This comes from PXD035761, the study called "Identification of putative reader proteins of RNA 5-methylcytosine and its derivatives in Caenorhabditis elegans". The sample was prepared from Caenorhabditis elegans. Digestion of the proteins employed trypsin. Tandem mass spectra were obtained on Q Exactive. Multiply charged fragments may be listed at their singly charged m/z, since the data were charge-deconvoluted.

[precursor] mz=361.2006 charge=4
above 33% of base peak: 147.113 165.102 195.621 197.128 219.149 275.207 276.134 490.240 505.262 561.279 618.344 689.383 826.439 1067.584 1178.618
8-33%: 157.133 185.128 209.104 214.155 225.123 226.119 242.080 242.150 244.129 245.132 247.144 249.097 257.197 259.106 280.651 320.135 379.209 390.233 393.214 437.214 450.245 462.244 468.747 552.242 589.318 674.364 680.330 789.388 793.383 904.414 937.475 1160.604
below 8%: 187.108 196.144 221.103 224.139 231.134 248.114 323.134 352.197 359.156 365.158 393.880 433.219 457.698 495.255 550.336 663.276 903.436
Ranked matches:
1. VFQLQHAIDDKK (high, 99%)
Modifications: none
Chemical formula: C65H104N18O19
Precursor mass error: +0.5 ppm
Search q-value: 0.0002
Source protein: Nuclear anchorage protein 1 (anc-1, Q9N4M4)
Taxon: Caenorhabditis elegans
Observed mass: 1440.773 Da
Residues whose order the peaks leave open: V1-F2, L4-Q5
Peak identities: 147.113 y1, 157.133 int. AI-CO, 185.128 int. AI, 187.108 y3-NH3^2, 195.621 y3^2, 209.104 int. HA, 214.155 int. QL-CO, 219.149 a2, 242.150 int. QL, 244.129 y4-H2O^2, 247.144 b2, 257.197 y2-H2O, 275.207 y2, 276.134 int. FQ, 359.156 int. DDK, 379.209 int. LQH, 390.233 y3, 437.214 int. HAID, 450.245 int. LQHA, 468.747 y8-H2O^2, 505.262 y4, 589.318 y10-H2O^2, 618.344 y5, 689.383 y6, 826.439 y7, 937.475 y8-NH3, 1067.584 y9, 1178.618 y10-NH3